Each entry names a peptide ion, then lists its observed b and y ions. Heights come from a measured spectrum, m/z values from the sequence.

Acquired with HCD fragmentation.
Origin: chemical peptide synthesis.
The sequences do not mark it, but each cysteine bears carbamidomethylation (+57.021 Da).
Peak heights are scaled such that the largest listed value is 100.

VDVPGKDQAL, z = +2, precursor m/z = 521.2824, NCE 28
<132.10, 3> [y1]
<203.14, 2> [y2]
<215.10, 27> [b2]
<314.17, 10> [b3]
<364.70, 30> [y7++]
<414.23, 9> [y8++]
<574.32, 1> [y5]
<631.34, 6> [y6]
<711.37, 3> [b7]
<728.39, 100> [y7]
<827.46, 7> [y8]
<839.43, 2> [b8]
<910.46, 2> [b9]
<942.49, 3> [y9]

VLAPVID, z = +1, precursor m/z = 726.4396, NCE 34
<213.16, 38> [b2]
<247.13, 42> [y2]
<284.20, 14> [b3]
<346.20, 5> [y3]
<381.25, 34> [b4]
<443.25, 100> [y4]
<480.32, 19> [b5]
<514.29, 21> [y5]
<593.40, 4> [b6]

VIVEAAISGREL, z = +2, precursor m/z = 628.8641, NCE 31
<132.10, 7> [y1]
<213.16, 100> [b2]
<312.23, 22> [b3]
<337.70, 1> [y6++]
<417.25, 4> [y3]
<441.27, 12> [b4]
<474.27, 33> [y4]
<512.31, 10> [b5]
<561.30, 79> [y5]
<563.32, 4> [b11++]
<583.34, 14> [b6]
<674.38, 63> [y6]
<696.43, 1> [b7]
<745.42, 71> [y7]
<816.46, 78> [y8]
<945.50, 73> [y9]
<996.58, 4> [b10]
<1044.57, 85> [y10]
<1157.65, 4> [y11]

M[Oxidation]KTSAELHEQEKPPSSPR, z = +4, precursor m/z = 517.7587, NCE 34
<175.12, 6> [y1]
<272.15, 15> [y5++]
<272.17, 3> [y2]
<276.14, 18> [b2]
<320.67, 92> [y6++]
<359.20, 5> [y3]
<377.19, 5> [b3]
<384.72, 4> [y7++]
<431.22, 10> [y11+++]
<446.24, 24> [y4]
<457.72, 4> [b8++]
<464.22, 2> [b4]
<468.91, 12> [y12+++]
<509.25, 17> [b13+++]
<522.24, 4> [b9++]
<535.25, 2> [b5]
<535.61, 6> [y14+++]
<543.29, 100> [y5]
<564.62, 8> [y15+++]
<577.79, 14> [y10++]
<586.27, 6> [b10++]
<598.30, 17> [y16+++]
<640.34, 85> [y6]
<641.00, 3> [y17+++]
<646.32, 19> [y11++]
<650.80, 10> [b11++]
<664.30, 7> [b6]
<702.87, 6> [y12++]
<714.84, 8> [b12++]
<767.39, 5> [y13++]
<768.44, 3> [y7]
<777.38, 9> [b7]
<802.90, 11> [y14++]
<846.42, 6> [y15++]
<1154.58, 6> [y10]
<1300.58, 2> [b11]